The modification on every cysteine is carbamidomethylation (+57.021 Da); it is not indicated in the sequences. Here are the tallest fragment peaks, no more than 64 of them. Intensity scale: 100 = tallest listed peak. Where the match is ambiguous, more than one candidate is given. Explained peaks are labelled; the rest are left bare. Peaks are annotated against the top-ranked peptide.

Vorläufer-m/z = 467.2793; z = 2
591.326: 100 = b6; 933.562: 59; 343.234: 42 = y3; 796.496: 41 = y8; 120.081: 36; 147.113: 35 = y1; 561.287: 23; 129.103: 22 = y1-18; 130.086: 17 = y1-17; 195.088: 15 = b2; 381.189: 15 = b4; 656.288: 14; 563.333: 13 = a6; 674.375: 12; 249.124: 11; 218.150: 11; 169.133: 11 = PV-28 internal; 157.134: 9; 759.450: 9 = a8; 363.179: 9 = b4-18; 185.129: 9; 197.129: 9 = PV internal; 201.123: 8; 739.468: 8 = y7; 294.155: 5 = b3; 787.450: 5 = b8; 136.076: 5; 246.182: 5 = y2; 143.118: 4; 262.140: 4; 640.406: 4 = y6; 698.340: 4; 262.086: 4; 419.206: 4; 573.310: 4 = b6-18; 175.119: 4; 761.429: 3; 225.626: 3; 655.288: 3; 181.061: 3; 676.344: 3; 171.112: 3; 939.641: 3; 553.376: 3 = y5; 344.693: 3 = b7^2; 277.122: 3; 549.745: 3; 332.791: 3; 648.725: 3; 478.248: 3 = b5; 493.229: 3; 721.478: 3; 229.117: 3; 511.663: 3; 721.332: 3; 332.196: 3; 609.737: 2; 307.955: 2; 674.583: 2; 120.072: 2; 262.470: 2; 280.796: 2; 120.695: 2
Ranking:
  HGVSPLPVK - 0.99
Mods: none
Formula: C43H72N12O11
Error: -0.3 ppm
Bonds covered: 8 of 8
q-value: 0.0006
Organism: Trichoplusia ni
Neutral mass: 932.544 Da

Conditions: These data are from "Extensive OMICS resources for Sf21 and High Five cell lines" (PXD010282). The study covers Spodoptera frugiperda and Trichoplusia ni. Experimental condition: strain: High Five; material: cells; extract: tryptic peptides, high pH reversed-phase prefractionated; method: MaxQuant Andromeda peak list, HCD FTMS. The protease here was trypsin. These are deconvoluted peaks, so an ion of higher charge, the precursor included, can appear at its 1+ m/z.